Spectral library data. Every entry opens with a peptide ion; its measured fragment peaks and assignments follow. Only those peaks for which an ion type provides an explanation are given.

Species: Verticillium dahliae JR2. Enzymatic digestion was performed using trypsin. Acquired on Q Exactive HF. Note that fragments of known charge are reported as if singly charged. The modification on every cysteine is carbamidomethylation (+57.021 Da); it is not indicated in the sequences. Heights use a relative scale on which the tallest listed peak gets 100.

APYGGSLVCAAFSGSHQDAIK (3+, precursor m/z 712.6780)
147.113	59	y1
169.097	58	b2
646.324	27	b7
694.340	60	y6-NH3
696.329	29	y13 2+
745.394	25	b8
855.431	44	y8
905.421	26	b9
942.467	79	y9
976.462	25	b10
984.485	66	y19 2+
1089.530	100	y10
1160.571	68	y11
1231.598	35	y12
1391.627	69	y13
1804.848	37	y18
Est. probability: 99%